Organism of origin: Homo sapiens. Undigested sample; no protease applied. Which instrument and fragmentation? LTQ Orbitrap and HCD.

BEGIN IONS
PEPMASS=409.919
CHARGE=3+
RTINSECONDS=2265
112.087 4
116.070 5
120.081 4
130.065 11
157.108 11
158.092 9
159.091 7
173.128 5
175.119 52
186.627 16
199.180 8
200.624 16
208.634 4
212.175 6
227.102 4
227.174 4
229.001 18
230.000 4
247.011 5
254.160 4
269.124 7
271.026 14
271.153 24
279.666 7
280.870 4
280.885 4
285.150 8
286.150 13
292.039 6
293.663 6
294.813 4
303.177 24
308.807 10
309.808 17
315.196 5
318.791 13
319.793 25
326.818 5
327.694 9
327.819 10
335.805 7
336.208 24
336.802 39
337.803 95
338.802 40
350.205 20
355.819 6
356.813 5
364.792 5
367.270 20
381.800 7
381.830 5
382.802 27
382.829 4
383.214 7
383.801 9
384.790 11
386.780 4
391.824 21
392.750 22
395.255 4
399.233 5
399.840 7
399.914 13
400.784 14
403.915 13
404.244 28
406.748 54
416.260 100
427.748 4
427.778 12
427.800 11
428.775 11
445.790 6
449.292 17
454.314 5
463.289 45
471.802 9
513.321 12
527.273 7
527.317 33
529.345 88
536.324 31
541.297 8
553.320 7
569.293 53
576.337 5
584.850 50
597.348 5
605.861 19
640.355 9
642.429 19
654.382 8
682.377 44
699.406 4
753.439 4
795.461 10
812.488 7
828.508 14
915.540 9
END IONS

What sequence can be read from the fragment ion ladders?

Precursor record: m/z 409.919 | charge 3+ | neutral mass 1226.735 Da.

Reading from the C-terminal end, the y series starts at water plus a proton (19.018):
y1 175.119: +156.101 = R
y2 303.177: +128.058 = Q
y3 416.260: +113.083 = L/I
y4 529.345: +113.085 = L/I
y5 642.429: +113.084 = L/I
y6 828.508: +186.079 = W
y7 915.540: +87.032 = S
What remains between the final y ion and the whole peptide (MH+)? 312.20 = a mass that would fit R + R

Here is the b series, read from the N-terminus and starting from a proton (1.007):
b(n) 699.406: +698.399 = an open gap
b(n) 812.488: +113.082 = L/I
Remainder from the last b ion to MH+ minus water: 397.24 = an open gap

Partial sequence: (312.20 Da)SWLLLQR. Read L as L or I.

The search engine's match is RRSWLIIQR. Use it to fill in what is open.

312.20 Da is RR, whose residues add up to 312.202.
The whole peptide comes to 1226.736 Da, against 1226.735 measured.

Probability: 99%
Fragment matches:
416.260  y3
529.345  y4
406.748  b6++
569.293  b4-NH3
175.119  y1
463.289  b7++
682.377  b5-NH3
527.317  b8++
536.324  y8++
404.244  precursor-NH3+++
303.177  y2
350.205  b5++
642.429  y5
200.624  b3++
828.508  y6
286.150  y2-NH3
403.915  precursor-H2O+++
157.108  b2++
795.461  b6-NH3
158.092  y1-NH3
915.540  y7
199.180  internal-LI-CO
285.150  b4-NH3++
383.214  b3-NH3
159.091  immonium W
812.488  b6
293.663  b4++
399.233  y3-NH3
112.087  immonium R-NH3
699.406  b5
208.634  y3++
227.174  internal-LI